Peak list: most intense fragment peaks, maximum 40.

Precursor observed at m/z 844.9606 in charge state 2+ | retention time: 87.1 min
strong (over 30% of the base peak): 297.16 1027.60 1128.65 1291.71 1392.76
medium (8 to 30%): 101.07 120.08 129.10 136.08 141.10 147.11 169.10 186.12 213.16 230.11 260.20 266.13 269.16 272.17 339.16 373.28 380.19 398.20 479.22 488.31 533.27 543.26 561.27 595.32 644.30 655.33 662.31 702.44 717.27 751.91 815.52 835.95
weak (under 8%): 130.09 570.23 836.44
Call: PAQTYTPDITIDLLK
Assignment confidence: 99%
Close rivals: nothing close
Molecular formula: C77H125N17O25
Precursor error: +2.0 ppm
Explained intensity: 88%
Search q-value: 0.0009
From protein: Ubiquinol oxidase (AXG93_2550s1220, A0A176VLI5)
Location: 137-151
Organism: Marchantia polymorpha
Identified fragments: 101.07 -> imm(Q), 129.10 -> y1-H2O, 130.09 -> y1-NH3, 136.08 -> imm(Y), 141.10 -> a2, 147.11 -> y1, 169.10 -> b2, 230.11 -> int. QT, 260.20 -> y2, 269.16 -> a3, 297.16 -> b3, 373.28 -> y3, 380.19 -> b4-H2O, 398.20 -> b4, 488.31 -> y4, 533.27 -> a5, 543.26 -> b5-H2O, 561.27 -> b5, 644.30 -> b6-H2O, 655.33 -> int. PDITID, 662.31 -> b6, 702.44 -> y6, 751.91 -> y13-H2O++, 815.52 -> y7, 835.95 -> p-H2O++, 836.44 -> p-NH3++, 1027.60 -> y9, 1128.65 -> y10, 1291.71 -> y11, 1392.76 -> y12

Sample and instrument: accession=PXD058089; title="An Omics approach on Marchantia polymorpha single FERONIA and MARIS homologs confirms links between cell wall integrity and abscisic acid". The analysed material came from Marchantia polymorpha. Sample details: run type: fraction series; material: thallus with rhizoids; pooled conditions: Tak-1, Tak-2, Mpfer-1, Mpmri-1; extract: strong cation exchange fractionation; fraction: SCX fraction 5. enzyme=trypsin. Data were collected with HCD fragmentation on Q Exactive Plus.